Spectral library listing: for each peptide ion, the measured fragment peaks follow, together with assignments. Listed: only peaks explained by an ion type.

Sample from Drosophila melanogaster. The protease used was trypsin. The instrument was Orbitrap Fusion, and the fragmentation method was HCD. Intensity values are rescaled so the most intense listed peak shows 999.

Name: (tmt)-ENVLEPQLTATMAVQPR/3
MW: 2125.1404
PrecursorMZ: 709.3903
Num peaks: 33
175.119 60 y1
198.124 53 internal PQ-CO
226.119 338 internal PQ
230.170 194 tag ion
255.145 85 y2-NH3
272.172 125 y2
304.132 31 internal ATM
339.202 62 internal PQL
359.213 48 b1
383.203 25 y3-NH3
400.230 64 y3
473.256 169 b2
499.299 100 y4
544.329 147 a3
570.336 175 y5
572.324 442 b3
657.417 34 a4
685.408 412 b4
701.376 168 y6
786.456 109 a5
802.424 284 y7
814.451 999 b5
855.451 24 y8-H2O
873.461 239 y8
956.499 37 y9-H2O
974.509 307 y9
1011.567 29 a7
1039.563 146 b7
1069.582 30 y10-H2O
1087.593 142 y10
1198.627 24 y11-NH3
1215.651 25 y11
1312.705 39 y12
Confidence: 99%

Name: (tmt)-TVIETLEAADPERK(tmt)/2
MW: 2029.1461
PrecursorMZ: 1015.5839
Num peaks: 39
227.103 13 internal PE
230.170 278 tag ion
303.223 44 a1
331.218 173 b1
376.275 158 y1
383.204 19 internal PER
402.291 54 a2
412.275 25 b2-H2O
430.286 213 b2
515.350 19 y2-NH3
515.375 31 a3
532.377 75 y2
543.370 137 b3
644.418 30 a4
672.413 156 b4
740.464 12 y4-H2O
741.445 191 y4-NH3
755.450 26 b5-H2O
758.472 999 y4
773.460 117 b5
827.946 15 b13 2+
856.470 13 y5-NH3
858.548 13 a6
868.534 26 b6-H2O
873.499 12 y5
886.546 63 b6
944.535 13 y6
1006.572 19 prec-H2O 2+
1007.071 51 prec-NH3 2+
1086.624 55 b8
1144.615 29 y8
1157.662 32 b9
1254.675 19 b10-H2O
1257.702 22 y9
1272.688 169 b10
1358.747 37 y10
1487.788 41 y11
1600.874 31 y12
1699.945 14 y13
Confidence: 99%

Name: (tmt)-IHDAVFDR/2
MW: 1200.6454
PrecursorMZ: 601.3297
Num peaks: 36
120.081 112 immonium F
157.109 21 y1-H2O
158.093 105 y1-NH3
175.119 999 y1
230.171 961 tag ion
235.108 26 internal FD-CO
253.094 175 internal HD
263.103 61 internal FD
273.120 141 y2-NH3
286.141 33 internal DAV
290.147 62 y2
315.260 402 a1
324.131 107 internal HDA
333.693 443 b4 2+
343.255 396 b1
383.228 66 b5 2+
420.190 154 y3-NH3
423.201 114 internal HDAV
430.208 74 y7 2+
437.216 88 y3
452.320 45 a2
480.316 131 b2
514.277 21 b7 2+
536.286 61 y4
592.328 28 prec-H2O 2+
595.344 532 b3
607.322 747 y5
666.381 280 b4
705.324 24 y6-NH3
722.351 154 y6
737.455 48 a5
765.450 146 b5
842.383 24 y7-NH3
859.411 230 y7
912.520 27 b6
1027.555 69 b7
Confidence: 99%

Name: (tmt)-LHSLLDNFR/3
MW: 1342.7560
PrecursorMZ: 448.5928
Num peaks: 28
120.081 466 immonium F
158.092 122 y1-NH3
173.128 226 internal SL-CO
175.119 356 y1
201.123 47 internal SL
229.119 50 internal LD
230.077 124 internal DN
230.170 892 tag ion
240.660 645 b2 2+
275.171 247 b3-H2O 2+
284.176 290 b3 2+
305.161 174 y2-NH3
315.259 439 a1
322.187 139 y2
343.161 63 internal LDN
343.254 999 b1
419.203 130 y3-NH3
436.230 582 y3
452.318 168 a2
480.313 581 b2
534.230 63 y4-NH3
539.350 99 a3
549.335 198 b3-H2O
551.257 466 y4
567.345 318 b3
664.341 566 y5
777.425 164 y6
864.459 52 y7
Confidence: 99%